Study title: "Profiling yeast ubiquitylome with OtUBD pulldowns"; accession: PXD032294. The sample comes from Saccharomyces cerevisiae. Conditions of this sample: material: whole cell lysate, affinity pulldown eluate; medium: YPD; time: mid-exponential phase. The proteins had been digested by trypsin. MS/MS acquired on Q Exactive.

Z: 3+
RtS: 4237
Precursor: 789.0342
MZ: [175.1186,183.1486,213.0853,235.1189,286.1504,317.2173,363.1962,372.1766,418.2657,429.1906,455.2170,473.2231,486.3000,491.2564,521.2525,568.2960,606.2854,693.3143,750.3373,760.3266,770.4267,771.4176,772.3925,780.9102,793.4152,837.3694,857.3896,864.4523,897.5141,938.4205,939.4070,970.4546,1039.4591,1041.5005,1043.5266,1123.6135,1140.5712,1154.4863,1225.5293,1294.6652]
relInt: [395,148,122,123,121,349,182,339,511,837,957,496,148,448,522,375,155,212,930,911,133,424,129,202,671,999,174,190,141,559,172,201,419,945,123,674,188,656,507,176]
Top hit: HPEPSPDPIAVADTTSGSDQSTR (99%)
Calculated monoisotopic mass: 2364.0830 Da
Mass error: -0.9 ppm
Cleavages seen: 16 of 22
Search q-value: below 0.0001
Measured neutral mass: 2364.081 Da
Stretches of unproven order: H1-P2, E3-D7, S21-T22
What each peak is: 837.37 -> y8, 1041.50 -> b10, 750.34 -> y7, 760.33 -> b7, 429.19 -> b8^2, 1154.49 -> y11, 938.42 -> y9, 521.25 -> b10^2, 1225.53 -> y12, 491.26 -> y4, 1039.46 -> y10, 175.12 -> y1, 693.31 -> y6, 970.45 -> b9, 1140.57 -> b11, 363.20 -> y3, 857.39 -> b8, 606.29 -> y5, 235.12 -> b2, 213.09 -> int. PD